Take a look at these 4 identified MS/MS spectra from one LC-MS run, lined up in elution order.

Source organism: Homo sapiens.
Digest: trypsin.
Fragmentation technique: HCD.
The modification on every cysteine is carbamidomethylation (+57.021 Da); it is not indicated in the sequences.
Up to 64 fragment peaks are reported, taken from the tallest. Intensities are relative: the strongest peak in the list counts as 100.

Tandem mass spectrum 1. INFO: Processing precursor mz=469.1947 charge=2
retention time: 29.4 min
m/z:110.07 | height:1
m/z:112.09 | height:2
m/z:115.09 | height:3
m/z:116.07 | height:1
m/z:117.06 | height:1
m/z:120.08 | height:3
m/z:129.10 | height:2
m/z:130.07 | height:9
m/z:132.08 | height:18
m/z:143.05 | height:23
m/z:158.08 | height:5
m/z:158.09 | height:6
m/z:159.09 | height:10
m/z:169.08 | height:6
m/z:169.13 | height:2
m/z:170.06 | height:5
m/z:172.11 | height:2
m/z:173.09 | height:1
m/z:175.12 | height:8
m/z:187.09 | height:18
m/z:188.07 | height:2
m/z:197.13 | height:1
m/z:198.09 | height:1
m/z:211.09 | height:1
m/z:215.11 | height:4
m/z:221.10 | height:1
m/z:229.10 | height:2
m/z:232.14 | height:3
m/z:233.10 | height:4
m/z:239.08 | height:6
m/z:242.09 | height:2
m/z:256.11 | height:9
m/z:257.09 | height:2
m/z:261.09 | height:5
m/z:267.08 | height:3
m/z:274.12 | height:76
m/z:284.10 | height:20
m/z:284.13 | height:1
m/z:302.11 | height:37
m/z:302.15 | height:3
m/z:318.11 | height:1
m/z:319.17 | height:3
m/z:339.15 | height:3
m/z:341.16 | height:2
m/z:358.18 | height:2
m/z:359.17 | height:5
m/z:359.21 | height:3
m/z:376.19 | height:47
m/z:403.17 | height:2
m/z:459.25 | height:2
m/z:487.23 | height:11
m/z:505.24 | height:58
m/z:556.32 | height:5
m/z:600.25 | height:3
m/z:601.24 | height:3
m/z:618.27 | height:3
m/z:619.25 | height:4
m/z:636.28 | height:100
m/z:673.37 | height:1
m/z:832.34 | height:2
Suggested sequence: DWMEGSGR (prob. 99%)
Explained peaks:
m/z:110.07 | height:1 | ion:unknown
m/z:112.09 | height:2 | ion:Imm-R-NH3
m/z:115.09 | height:3 | ion:unknown
m/z:116.07 | height:1 | ion:unknown
m/z:117.06 | height:1 | ion:unknown
m/z:120.08 | height:3 | ion:unknown
m/z:129.10 | height:2 | ion:unknown
m/z:130.07 | height:9 | ion:unknown
m/z:132.08 | height:18 | ion:unknown
m/z:143.05 | height:23 | ion:unknown
m/z:158.08 | height:5 | ion:unknown
m/z:158.09 | height:6 | ion:y1-NH3
m/z:159.09 | height:10 | ion:Imm-W
m/z:169.08 | height:6 | ion:unknown
m/z:169.13 | height:2 | ion:unknown
m/z:170.06 | height:5 | ion:unknown
m/z:172.11 | height:2 | ion:unknown
m/z:173.09 | height:1 | ion:unknown
m/z:175.12 | height:8 | ion:y1
m/z:187.09 | height:18 | ion:unknown
m/z:188.07 | height:2 | ion:unknown
m/z:197.13 | height:1 | ion:unknown
m/z:198.09 | height:1 | ion:unknown
m/z:211.09 | height:1 | ion:unknown
m/z:215.11 | height:4 | ion:y2-NH3
m/z:221.10 | height:1 | ion:unknown
m/z:229.10 | height:2 | ion:unknown
m/z:232.14 | height:3 | ion:y2
m/z:233.10 | height:4 | ion:internal ME-CO
m/z:239.08 | height:6 | ion:unknown
m/z:242.09 | height:2 | ion:unknown
m/z:256.11 | height:9 | ion:unknown
m/z:257.09 | height:2 | ion:unknown
m/z:261.09 | height:5 | ion:internal ME
m/z:267.08 | height:3 | ion:unknown
m/z:274.12 | height:76 | ion:a2
m/z:284.10 | height:20 | ion:b2-H2O
m/z:284.13 | height:1 | ion:unknown
m/z:302.11 | height:37 | ion:b2
m/z:302.15 | height:3 | ion:y3-NH3
m/z:318.11 | height:1 | ion:internal MEG
m/z:319.17 | height:3 | ion:y3
m/z:339.15 | height:3 | ion:unknown
m/z:341.16 | height:2 | ion:unknown
m/z:358.18 | height:2 | ion:y4-H2O
m/z:359.17 | height:5 | ion:y4-NH3
m/z:359.21 | height:3 | ion:unknown
m/z:376.19 | height:47 | ion:y4
m/z:403.17 | height:2 | ion:y7-NH3²⁺
m/z:459.25 | height:2 | ion:unknown
m/z:487.23 | height:11 | ion:y5-H2O
m/z:505.24 | height:58 | ion:y5
m/z:556.32 | height:5 | ion:unknown
m/z:600.25 | height:3 | ion:unknown
m/z:601.24 | height:3 | ion:unknown
m/z:618.27 | height:3 | ion:y6-H2O
m/z:619.25 | height:4 | ion:y6-NH3
m/z:636.28 | height:100 | ion:y6
m/z:673.37 | height:1 | ion:unknown
m/z:832.34 | height:2 | ion:unknown

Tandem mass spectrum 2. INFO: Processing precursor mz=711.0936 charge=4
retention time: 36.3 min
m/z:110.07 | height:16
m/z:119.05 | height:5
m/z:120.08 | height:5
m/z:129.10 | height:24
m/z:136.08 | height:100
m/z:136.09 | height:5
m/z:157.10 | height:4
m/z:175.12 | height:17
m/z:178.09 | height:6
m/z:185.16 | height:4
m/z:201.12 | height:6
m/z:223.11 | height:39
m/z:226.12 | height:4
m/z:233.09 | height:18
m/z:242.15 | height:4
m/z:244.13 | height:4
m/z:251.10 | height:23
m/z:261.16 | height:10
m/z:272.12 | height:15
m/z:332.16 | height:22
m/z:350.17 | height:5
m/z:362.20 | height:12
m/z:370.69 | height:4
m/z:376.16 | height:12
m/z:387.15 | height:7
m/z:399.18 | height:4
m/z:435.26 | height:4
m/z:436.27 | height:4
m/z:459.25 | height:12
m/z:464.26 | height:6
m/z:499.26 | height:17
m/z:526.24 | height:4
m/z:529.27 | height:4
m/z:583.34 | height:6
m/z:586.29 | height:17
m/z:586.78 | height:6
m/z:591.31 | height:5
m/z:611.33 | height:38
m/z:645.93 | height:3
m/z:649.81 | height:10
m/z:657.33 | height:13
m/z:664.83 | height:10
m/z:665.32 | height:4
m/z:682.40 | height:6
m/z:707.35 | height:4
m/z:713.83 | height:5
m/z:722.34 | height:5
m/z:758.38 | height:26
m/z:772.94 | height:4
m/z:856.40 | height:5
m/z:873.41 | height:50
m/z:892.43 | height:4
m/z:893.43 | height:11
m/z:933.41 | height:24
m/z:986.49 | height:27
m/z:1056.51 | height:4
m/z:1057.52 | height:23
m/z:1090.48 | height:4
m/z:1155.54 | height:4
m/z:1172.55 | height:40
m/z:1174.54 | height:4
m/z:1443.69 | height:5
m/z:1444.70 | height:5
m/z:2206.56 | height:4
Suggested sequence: YSVLQQHAEANGVDGVDALDTASHTNK as its M+1 isotope (prob. 90%)
Explained peaks:
m/z:110.07 | height:16 | ion:Imm-H
m/z:119.05 | height:5 | ion:unknown
m/z:120.08 | height:5 | ion:unknown
m/z:129.10 | height:24 | ion:y1-H2O
m/z:136.08 | height:100 | ion:Imm-Y
m/z:136.09 | height:5 | ion:unknown
m/z:157.10 | height:4 | ion:internal GV
m/z:175.12 | height:17 | ion:unknown
m/z:178.09 | height:6 | ion:unknown
m/z:185.16 | height:4 | ion:unknown
m/z:201.12 | height:6 | ion:unknown
m/z:223.11 | height:39 | ion:a2
m/z:226.12 | height:4 | ion:unknown
m/z:233.09 | height:18 | ion:b2-H2O
m/z:242.15 | height:4 | ion:internal LQ
m/z:244.13 | height:4 | ion:y2-NH3
m/z:251.10 | height:23 | ion:b2
m/z:261.16 | height:10 | ion:y2
m/z:272.12 | height:15 | ion:internal AEA
m/z:332.16 | height:22 | ion:b3-H2O
m/z:350.17 | height:5 | ion:b3
m/z:362.20 | height:12 | ion:y3
m/z:370.69 | height:4 | ion:y7-H2O²⁺
m/z:376.16 | height:12 | ion:unknown
m/z:387.15 | height:7 | ion:internal DGVD
m/z:399.18 | height:4 | ion:unknown
m/z:435.26 | height:4 | ion:unknown
m/z:436.27 | height:4 | ion:unknown
m/z:459.25 | height:12 | ion:unknown
m/z:464.26 | height:6 | ion:unknown
m/z:499.26 | height:17 | ion:y4
m/z:526.24 | height:4 | ion:unknown
m/z:529.27 | height:4 | ion:y10²⁺
m/z:583.34 | height:6 | ion:unknown
m/z:586.29 | height:17 | ion:y5
m/z:586.78 | height:6 | ion:y11²⁺
m/z:591.31 | height:5 | ion:b5
m/z:611.33 | height:38 | ion:unknown
m/z:645.93 | height:3 | ion:unknown
m/z:649.81 | height:10 | ion:b12²⁺
m/z:657.33 | height:13 | ion:y6
m/z:664.83 | height:10 | ion:y13²⁺
m/z:665.32 | height:4 | ion:unknown
m/z:682.40 | height:6 | ion:unknown
m/z:707.35 | height:4 | ion:unknown
m/z:713.83 | height:5 | ion:y14-NH3²⁺
m/z:722.34 | height:5 | ion:y14²⁺
m/z:758.38 | height:26 | ion:y7
m/z:772.94 | height:4 | ion:unknown
m/z:856.40 | height:5 | ion:unknown
m/z:873.41 | height:50 | ion:y8
m/z:892.43 | height:4 | ion:b17²⁺
m/z:893.43 | height:11 | ion:unknown
m/z:933.41 | height:24 | ion:unknown
m/z:986.49 | height:27 | ion:y9
m/z:1056.51 | height:4 | ion:b9
m/z:1057.52 | height:23 | ion:y10
m/z:1090.48 | height:4 | ion:unknown
m/z:1155.54 | height:4 | ion:y11-NH3
m/z:1172.55 | height:40 | ion:y11
m/z:1174.54 | height:4 | ion:unknown
m/z:1443.69 | height:5 | ion:y14
m/z:1444.70 | height:5 | ion:y14 13C
m/z:2206.56 | height:4 | ion:unknown

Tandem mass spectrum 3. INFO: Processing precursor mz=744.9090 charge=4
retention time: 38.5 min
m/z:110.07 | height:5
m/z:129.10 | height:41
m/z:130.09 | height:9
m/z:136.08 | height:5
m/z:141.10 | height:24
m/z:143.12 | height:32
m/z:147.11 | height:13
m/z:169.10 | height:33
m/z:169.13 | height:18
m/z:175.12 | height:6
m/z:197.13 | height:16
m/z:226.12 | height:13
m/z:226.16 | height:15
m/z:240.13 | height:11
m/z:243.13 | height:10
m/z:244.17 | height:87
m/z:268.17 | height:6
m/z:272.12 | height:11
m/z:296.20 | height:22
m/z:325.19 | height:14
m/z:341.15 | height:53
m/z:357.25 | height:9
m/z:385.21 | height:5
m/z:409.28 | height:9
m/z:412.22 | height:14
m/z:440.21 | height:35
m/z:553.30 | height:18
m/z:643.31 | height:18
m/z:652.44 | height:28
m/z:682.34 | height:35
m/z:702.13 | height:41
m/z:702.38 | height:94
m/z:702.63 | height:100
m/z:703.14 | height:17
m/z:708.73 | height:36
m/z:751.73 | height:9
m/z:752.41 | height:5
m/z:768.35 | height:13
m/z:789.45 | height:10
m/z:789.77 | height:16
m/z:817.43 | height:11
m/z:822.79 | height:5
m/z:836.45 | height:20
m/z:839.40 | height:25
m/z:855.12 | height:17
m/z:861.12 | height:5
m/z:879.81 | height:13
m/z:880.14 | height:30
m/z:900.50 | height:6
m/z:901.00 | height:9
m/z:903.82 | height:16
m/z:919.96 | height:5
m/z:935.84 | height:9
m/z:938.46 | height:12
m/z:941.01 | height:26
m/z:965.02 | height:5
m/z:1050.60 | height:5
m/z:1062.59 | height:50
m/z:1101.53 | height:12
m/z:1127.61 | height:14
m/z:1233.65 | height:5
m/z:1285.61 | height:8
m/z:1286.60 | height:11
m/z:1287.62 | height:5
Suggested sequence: GLPAGDVLEPVQKPHEGPGEMGKPVVIPK as its M+1 isotope (prob. 90%)
Explained peaks:
m/z:110.07 | height:5 | ion:Imm-H
m/z:129.10 | height:41 | ion:y1-H2O
m/z:130.09 | height:9 | ion:y1-NH3
m/z:136.08 | height:5 | ion:unknown
m/z:141.10 | height:24 | ion:unknown
m/z:143.12 | height:32 | ion:a2
m/z:147.11 | height:13 | ion:y1
m/z:169.10 | height:33 | ion:unknown
m/z:169.13 | height:18 | ion:unknown
m/z:175.12 | height:6 | ion:unknown
m/z:197.13 | height:16 | ion:unknown
m/z:226.12 | height:13 | ion:internal PAG
m/z:226.16 | height:15 | ion:y2-H2O
m/z:240.13 | height:11 | ion:unknown
m/z:243.13 | height:10 | ion:unknown
m/z:244.17 | height:87 | ion:y2
m/z:268.17 | height:6 | ion:b3
m/z:272.12 | height:11 | ion:internal GDV
m/z:296.20 | height:22 | ion:internal PVV
m/z:325.19 | height:14 | ion:internal PVQ
m/z:341.15 | height:53 | ion:internal PAGD
m/z:357.25 | height:9 | ion:y3
m/z:385.21 | height:5 | ion:internal GDVL
m/z:409.28 | height:9 | ion:internal PVVI
m/z:412.22 | height:14 | ion:unknown
m/z:440.21 | height:35 | ion:internal PAGDV
m/z:553.30 | height:18 | ion:internal PAGDVL
m/z:643.31 | height:18 | ion:unknown
m/z:652.44 | height:28 | ion:y6
m/z:682.34 | height:35 | ion:unknown
m/z:702.13 | height:41 | ion:y27⁴⁺
m/z:702.38 | height:94 | ion:y27⁴⁺ 13C
m/z:702.63 | height:100 | ion:y27⁴⁺ 13C2
m/z:703.14 | height:17 | ion:unknown
m/z:708.73 | height:36 | ion:y20³⁺
m/z:751.73 | height:9 | ion:unknown
m/z:752.41 | height:5 | ion:unknown
m/z:768.35 | height:13 | ion:unknown
m/z:789.45 | height:10 | ion:unknown
m/z:789.77 | height:16 | ion:unknown
m/z:817.43 | height:11 | ion:unknown
m/z:822.79 | height:5 | ion:unknown
m/z:836.45 | height:20 | ion:y16²⁺
m/z:839.40 | height:25 | ion:unknown
m/z:855.12 | height:17 | ion:unknown
m/z:861.12 | height:5 | ion:unknown
m/z:879.81 | height:13 | ion:y25³⁺
m/z:880.14 | height:30 | ion:y25³⁺ 13C
m/z:900.50 | height:6 | ion:y17²⁺
m/z:901.00 | height:9 | ion:y17²⁺ 13C
m/z:903.82 | height:16 | ion:unknown
m/z:919.96 | height:5 | ion:unknown
m/z:935.84 | height:9 | ion:y27³⁺
m/z:938.46 | height:12 | ion:unknown
m/z:941.01 | height:26 | ion:unknown
m/z:965.02 | height:5 | ion:unknown
m/z:1050.60 | height:5 | ion:unknown
m/z:1062.59 | height:50 | ion:y20²⁺
m/z:1101.53 | height:12 | ion:unknown
m/z:1127.61 | height:14 | ion:unknown
m/z:1233.65 | height:5 | ion:unknown
m/z:1285.61 | height:8 | ion:unknown
m/z:1286.60 | height:11 | ion:unknown
m/z:1287.62 | height:5 | ion:unknown

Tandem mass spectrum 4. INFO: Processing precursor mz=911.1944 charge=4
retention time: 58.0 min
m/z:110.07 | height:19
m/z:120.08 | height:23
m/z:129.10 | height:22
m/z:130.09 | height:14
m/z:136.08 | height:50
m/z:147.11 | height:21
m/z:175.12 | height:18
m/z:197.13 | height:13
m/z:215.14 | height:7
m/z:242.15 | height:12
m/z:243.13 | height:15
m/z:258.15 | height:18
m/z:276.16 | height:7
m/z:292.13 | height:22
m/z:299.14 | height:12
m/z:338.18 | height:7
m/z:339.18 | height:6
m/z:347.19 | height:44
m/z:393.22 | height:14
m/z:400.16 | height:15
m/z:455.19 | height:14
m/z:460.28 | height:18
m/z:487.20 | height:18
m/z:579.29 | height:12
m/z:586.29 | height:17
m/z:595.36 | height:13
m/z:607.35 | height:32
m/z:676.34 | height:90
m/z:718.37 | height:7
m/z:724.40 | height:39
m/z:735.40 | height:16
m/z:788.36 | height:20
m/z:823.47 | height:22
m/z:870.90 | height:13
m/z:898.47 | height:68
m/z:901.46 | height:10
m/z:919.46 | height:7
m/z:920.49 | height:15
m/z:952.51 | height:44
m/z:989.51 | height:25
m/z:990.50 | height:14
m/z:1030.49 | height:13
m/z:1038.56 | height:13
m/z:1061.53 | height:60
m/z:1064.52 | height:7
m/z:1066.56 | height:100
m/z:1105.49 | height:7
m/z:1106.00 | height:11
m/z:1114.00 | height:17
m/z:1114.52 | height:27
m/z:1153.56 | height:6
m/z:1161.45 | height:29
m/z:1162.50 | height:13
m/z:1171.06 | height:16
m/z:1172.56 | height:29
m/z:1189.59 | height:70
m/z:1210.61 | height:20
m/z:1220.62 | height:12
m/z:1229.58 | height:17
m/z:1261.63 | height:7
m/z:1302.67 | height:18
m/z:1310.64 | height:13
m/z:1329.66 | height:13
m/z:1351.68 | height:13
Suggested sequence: IRLPDEVENPGMNSGMLEEDLIQYYQFLAEK (prob. 99%)
Explained peaks:
m/z:110.07 | height:19 | ion:unknown
m/z:120.08 | height:23 | ion:Imm-F
m/z:129.10 | height:22 | ion:y1-H2O
m/z:130.09 | height:14 | ion:y1-NH3
m/z:136.08 | height:50 | ion:Imm-Y
m/z:147.11 | height:21 | ion:y1
m/z:175.12 | height:18 | ion:unknown
m/z:197.13 | height:13 | ion:unknown
m/z:215.14 | height:7 | ion:internal LE-CO
m/z:242.15 | height:12 | ion:internal IQ
m/z:243.13 | height:15 | ion:internal LE
m/z:258.15 | height:18 | ion:y2-H2O
m/z:276.16 | height:7 | ion:y2
m/z:292.13 | height:22 | ion:internal QY
m/z:299.14 | height:12 | ion:unknown
m/z:338.18 | height:7 | ion:unknown
m/z:339.18 | height:6 | ion:unknown
m/z:347.19 | height:44 | ion:y3
m/z:393.22 | height:14 | ion:unknown
m/z:400.16 | height:15 | ion:internal NPGM
m/z:455.19 | height:14 | ion:internal QYY
m/z:460.28 | height:18 | ion:y4
m/z:487.20 | height:18 | ion:internal LEED
m/z:579.29 | height:12 | ion:unknown
m/z:586.29 | height:17 | ion:y9-H2O²⁺
m/z:595.36 | height:13 | ion:b5
m/z:607.35 | height:32 | ion:y5
m/z:676.34 | height:90 | ion:b12²⁺
m/z:718.37 | height:7 | ion:y6-NH3
m/z:724.40 | height:39 | ion:b6
m/z:735.40 | height:16 | ion:y6
m/z:788.36 | height:20 | ion:unknown
m/z:823.47 | height:22 | ion:b7
m/z:870.90 | height:13 | ion:b16²⁺
m/z:898.47 | height:68 | ion:y7
m/z:901.46 | height:10 | ion:unknown
m/z:919.46 | height:7 | ion:unknown
m/z:920.49 | height:15 | ion:unknown
m/z:952.51 | height:44 | ion:b8
m/z:989.51 | height:25 | ion:unknown
m/z:990.50 | height:14 | ion:unknown
m/z:1030.49 | height:13 | ion:unknown
m/z:1038.56 | height:13 | ion:a9
m/z:1061.53 | height:60 | ion:y8
m/z:1064.52 | height:7 | ion:unknown
m/z:1066.56 | height:100 | ion:b9
m/z:1105.49 | height:7 | ion:b20-NH3²⁺
m/z:1106.00 | height:11 | ion:unknown
m/z:1114.00 | height:17 | ion:b20²⁺
m/z:1114.52 | height:27 | ion:unknown
m/z:1153.56 | height:6 | ion:unknown
m/z:1161.45 | height:29 | ion:unknown
m/z:1162.50 | height:13 | ion:unknown
m/z:1171.06 | height:16 | ion:unknown
m/z:1172.56 | height:29 | ion:y9-NH3
m/z:1189.59 | height:70 | ion:y9
m/z:1210.61 | height:20 | ion:unknown
m/z:1220.62 | height:12 | ion:unknown
m/z:1229.58 | height:17 | ion:unknown
m/z:1261.63 | height:7 | ion:unknown
m/z:1302.67 | height:18 | ion:y10
m/z:1310.64 | height:13 | ion:unknown
m/z:1329.66 | height:13 | ion:unknown
m/z:1351.68 | height:13 | ion:b12